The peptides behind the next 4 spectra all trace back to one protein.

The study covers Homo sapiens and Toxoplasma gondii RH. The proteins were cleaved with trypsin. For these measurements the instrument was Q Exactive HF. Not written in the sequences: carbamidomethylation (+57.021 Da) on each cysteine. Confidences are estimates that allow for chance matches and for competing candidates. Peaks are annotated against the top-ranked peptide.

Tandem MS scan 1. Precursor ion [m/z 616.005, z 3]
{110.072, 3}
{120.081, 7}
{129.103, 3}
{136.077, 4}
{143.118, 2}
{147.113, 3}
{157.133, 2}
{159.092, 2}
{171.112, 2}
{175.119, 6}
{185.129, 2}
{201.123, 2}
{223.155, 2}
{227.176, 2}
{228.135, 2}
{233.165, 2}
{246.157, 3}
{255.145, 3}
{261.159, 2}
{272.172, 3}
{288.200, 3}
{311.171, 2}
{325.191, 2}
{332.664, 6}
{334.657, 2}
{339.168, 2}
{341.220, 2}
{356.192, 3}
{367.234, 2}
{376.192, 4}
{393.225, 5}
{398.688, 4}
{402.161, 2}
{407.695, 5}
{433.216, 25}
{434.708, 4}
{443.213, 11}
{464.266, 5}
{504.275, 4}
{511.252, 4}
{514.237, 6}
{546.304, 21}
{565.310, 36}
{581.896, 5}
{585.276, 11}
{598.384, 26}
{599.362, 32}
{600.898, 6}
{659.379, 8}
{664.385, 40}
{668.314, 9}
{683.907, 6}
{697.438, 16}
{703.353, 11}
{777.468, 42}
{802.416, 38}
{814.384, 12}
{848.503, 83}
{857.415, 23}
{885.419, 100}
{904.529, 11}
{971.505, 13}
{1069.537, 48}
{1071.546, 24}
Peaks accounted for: 120.081 is imm F, 157.133 is AI-CO internal, 175.119 is y_1, 185.129 is AI internal, 201.123 is VT internal, 246.157 is y_2, 334.657 is b_6-H2O(2+), 393.225 is y_3, 398.688 is b_7-H2O(2+), 407.695 is b_7(2+), 443.213 is b_8(2+), 464.266 is y_4, 514.237 is b_4, 565.310 is y_5, 585.276 is b_5, 664.385 is y_6, 668.314 is b_6-H2O, 777.468 is y_7, 814.384 is b_7, 848.503 is y_8, 885.419 is b_8, 1069.537 is b_10
Likeliest peptide: NRQDATQAIAIVTAFAR
How sure: very high, 99%
Other candidates: n/a

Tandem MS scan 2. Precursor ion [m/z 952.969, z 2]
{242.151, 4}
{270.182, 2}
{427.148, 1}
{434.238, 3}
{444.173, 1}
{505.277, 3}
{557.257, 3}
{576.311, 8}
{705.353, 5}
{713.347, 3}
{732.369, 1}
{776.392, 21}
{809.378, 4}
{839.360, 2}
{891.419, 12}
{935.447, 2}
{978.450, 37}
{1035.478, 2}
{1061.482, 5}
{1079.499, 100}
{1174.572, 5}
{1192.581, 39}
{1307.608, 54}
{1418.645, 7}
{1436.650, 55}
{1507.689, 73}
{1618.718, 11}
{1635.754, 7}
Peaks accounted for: 242.151 is LQ internal, 270.182 is b_3, 434.238 is y_4, 444.173 is QAED internal, 505.277 is y_5, 576.311 is y_6, 705.353 is y_7, 713.347 is b_7, 776.392 is y_8, 809.378 is y_16-H2O(2+), 891.419 is y_9, 978.450 is y_10, 1061.482 is y_11-H2O, 1079.499 is y_11, 1174.572 is y_12-H2O, 1192.581 is y_12, 1307.608 is y_13, 1418.645 is y_14-H2O, 1436.650 is y_14, 1507.689 is y_15, 1618.718 is y_16-NH3, 1635.754 is y_16
Likeliest peptide: GVLQAEDITSDAEAASATR
How sure: very high, 99%
Other candidates: n/a

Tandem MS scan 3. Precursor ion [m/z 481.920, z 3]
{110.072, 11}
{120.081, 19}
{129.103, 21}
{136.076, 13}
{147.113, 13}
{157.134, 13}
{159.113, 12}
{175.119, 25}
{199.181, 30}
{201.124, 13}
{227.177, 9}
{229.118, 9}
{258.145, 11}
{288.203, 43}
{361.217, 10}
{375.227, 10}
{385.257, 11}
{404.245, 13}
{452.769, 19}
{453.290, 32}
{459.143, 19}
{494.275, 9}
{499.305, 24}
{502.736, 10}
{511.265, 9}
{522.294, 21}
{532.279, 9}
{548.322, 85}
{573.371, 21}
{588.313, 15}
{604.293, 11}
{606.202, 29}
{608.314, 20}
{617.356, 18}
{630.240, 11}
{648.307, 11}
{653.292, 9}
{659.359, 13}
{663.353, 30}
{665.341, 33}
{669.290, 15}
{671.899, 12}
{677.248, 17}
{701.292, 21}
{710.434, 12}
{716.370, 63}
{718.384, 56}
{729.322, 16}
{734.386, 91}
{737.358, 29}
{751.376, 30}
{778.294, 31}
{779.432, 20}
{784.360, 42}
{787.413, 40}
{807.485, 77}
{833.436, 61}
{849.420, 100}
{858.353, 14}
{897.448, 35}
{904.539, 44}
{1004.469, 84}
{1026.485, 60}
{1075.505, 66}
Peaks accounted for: 110.072 is imm H, 120.081 is imm F, 129.103 is y_1-H2O, 147.113 is y_1, 199.181 is a_2, 227.177 is b_2, 258.145 is y_2-H2O, 375.227 is y_3, 502.736 is y_9(2+), 522.294 is y_4, 659.359 is y_5, 716.370 is y_6, 787.413 is y_7, 1004.469 is y_9, 1075.505 is y_10
Likeliest peptide: LLAAAGCAGHFVEK
How sure: very high, 99%
Other candidates: n/a

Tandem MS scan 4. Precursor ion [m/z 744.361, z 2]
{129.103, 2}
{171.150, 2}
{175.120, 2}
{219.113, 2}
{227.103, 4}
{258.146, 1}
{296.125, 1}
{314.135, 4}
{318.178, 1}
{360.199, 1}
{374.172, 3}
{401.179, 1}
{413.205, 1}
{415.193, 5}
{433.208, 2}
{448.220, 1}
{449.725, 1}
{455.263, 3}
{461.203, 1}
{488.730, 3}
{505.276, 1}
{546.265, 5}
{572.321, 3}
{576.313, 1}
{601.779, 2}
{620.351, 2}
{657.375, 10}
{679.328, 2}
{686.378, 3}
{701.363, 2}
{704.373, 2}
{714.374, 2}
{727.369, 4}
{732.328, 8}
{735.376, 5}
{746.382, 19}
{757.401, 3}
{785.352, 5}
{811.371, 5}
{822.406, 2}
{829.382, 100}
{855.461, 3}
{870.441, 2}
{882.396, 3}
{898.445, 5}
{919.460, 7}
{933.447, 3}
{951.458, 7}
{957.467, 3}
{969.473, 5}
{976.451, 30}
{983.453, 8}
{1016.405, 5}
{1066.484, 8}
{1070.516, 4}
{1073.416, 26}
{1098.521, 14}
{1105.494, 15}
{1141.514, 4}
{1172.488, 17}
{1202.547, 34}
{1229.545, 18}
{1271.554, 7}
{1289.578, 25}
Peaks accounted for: 171.150 is a_2, 175.120 is y_1, 227.103 is PE internal, 296.125 is SPE-H2O internal, 314.135 is SPE internal, 360.199 is y_3, 374.172 is PEF internal, 413.205 is VSPE internal, 415.193 is y_8(2+), 461.203 is SPEF internal, 488.730 is y_9(2+), 546.265 is y_5, 601.779 is y_11(2+), 732.328 is y_7, 811.371 is y_8-H2O, 829.382 is y_8, 976.451 is y_9, 1105.494 is y_10, 1202.547 is y_11, 1289.578 is y_12
Likeliest peptide: VVSPEFPGEGENAR
How sure: very high, 99%
Other candidates: n/a

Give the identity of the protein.
Putative transmembrane protein (BN1205_054570, V4ZBY1, Toxoplasma gondii).